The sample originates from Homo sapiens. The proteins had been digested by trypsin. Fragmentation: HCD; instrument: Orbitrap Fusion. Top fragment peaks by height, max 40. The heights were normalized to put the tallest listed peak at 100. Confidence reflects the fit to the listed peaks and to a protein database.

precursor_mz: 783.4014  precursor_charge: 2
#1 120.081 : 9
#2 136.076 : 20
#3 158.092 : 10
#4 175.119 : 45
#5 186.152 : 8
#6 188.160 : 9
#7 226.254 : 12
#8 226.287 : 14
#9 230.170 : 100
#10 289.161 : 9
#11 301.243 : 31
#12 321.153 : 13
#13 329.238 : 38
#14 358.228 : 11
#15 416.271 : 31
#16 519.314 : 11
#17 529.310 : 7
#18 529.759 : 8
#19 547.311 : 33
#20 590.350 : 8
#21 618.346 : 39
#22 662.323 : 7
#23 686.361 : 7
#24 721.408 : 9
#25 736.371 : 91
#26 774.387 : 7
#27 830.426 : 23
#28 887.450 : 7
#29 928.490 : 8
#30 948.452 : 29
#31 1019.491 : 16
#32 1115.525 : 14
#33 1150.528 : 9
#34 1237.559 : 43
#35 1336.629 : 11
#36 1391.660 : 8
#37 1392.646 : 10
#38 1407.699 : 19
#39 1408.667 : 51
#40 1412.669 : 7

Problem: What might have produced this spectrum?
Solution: {"(tmt)-VSMAPDGNGGLYR": "confident, 99%"}

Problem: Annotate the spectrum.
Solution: 136.076 -> immonium Y | 158.092 -> y1-NH3+ | 175.119 -> y1+ | 230.170 -> tag ion | 301.243 -> a1+ | 321.153 -> y2-NH3+ | 329.238 -> b1+ | 416.271 -> b2+ | 519.314 -> a3+ | 547.311 -> b3+ | 590.350 -> a4+ | 618.346 -> b4+ | 662.323 -> y6-NH3+ | 736.371 -> y7+ | 774.387 -> precursor-H2O++ | 830.426 -> b6+ | 887.450 -> b7+ | 948.452 -> y9+ | 1019.491 -> y10+ | 1115.525 -> b10+ | 1150.528 -> y11+ | 1237.559 -> y12+

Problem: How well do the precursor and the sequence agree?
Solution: By calculation the m/z is 783.4008, which means an error of +0.8 ppm.

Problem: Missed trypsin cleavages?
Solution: No missed sites.